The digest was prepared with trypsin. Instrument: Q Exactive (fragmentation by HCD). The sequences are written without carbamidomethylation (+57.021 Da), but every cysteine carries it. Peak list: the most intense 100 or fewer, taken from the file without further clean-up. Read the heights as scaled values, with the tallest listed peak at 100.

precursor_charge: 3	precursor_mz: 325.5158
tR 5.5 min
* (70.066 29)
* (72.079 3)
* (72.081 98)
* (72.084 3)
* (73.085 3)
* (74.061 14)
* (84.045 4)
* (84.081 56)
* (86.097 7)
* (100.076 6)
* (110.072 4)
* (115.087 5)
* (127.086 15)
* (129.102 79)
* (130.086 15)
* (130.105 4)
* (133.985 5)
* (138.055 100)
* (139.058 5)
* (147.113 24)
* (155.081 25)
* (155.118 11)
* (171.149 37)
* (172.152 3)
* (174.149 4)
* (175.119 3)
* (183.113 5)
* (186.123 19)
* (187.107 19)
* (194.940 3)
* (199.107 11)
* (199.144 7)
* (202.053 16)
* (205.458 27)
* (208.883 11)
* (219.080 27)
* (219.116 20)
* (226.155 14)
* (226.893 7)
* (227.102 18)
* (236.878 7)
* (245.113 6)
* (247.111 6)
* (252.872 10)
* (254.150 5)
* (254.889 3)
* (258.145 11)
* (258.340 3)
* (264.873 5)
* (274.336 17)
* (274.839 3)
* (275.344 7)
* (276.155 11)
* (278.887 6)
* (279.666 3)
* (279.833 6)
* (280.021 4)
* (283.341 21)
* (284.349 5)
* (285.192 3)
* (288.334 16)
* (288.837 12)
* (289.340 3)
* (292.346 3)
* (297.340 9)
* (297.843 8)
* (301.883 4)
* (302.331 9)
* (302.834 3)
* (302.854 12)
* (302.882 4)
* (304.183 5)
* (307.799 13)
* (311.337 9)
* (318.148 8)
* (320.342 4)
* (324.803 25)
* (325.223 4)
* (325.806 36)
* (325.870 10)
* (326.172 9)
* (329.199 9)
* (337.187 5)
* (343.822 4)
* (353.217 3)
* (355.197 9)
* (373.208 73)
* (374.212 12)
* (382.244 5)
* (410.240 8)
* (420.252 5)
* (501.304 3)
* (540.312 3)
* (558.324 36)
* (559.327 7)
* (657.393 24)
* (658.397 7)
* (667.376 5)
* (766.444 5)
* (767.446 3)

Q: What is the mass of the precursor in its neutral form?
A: First m/z − 1.00728, then × 3: 973.526 Da.

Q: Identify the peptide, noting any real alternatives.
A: AM[+15.9949]VVGKPEK, 0.99

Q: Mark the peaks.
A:
| m/z | ion |
|---|---|
| 70.066 | P immonium |
| 72.081 | V immonium |
| 73.085 | V immonium M+1 |
| 74.061 | y1²⁺ |
| 84.045 | E-H2O immonium |
| 84.081 | K-NH3 immonium |
| 129.102 | y1-H2O |
| 130.086 | y1-NH3 |
| 130.105 | y1-H2O M+1 |
| 147.113 | y1 |
| 155.081 | b2-CH4SO |
| 187.107 | y3²⁺ |
| 219.080 | b2 |
| 254.150 | b3-CH4SO |
| 258.145 | y2-H2O |
| 276.155 | y2 |
| 279.666 | y5²⁺ |
| 285.192 | int(VGK) |
| 304.183 | prec-CH4SO³⁺ |
| 318.148 | b3 |
| 329.199 | y6²⁺ |
| 353.217 | b4-CH4SO |
| 355.197 | y3-H2O |
| 373.208 | y3 |
| 374.212 | y3 M+1 |
| 382.244 | int(VGKP) |
| 410.240 | b5-CH4SO |
| 501.304 | y4 |
| 540.312 | y5-H2O |
| 558.324 | y5 |
| 559.327 | y5 M+1 |
| 657.393 | y6 |
| 658.397 | y6 M+1 |

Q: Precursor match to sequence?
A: Theory gives m/z 325.5162; the error is then -1.1 ppm.

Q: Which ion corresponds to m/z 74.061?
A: mz=74.061; ion=y1²⁺; description=the last residue (K), charge 2+

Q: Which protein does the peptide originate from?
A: Haloacid dehalogenase-like hydrolase domain-containing protein 2 (Hdhd2, Q3UGR5), residues 174 to 182.

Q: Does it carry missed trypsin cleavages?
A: It has none.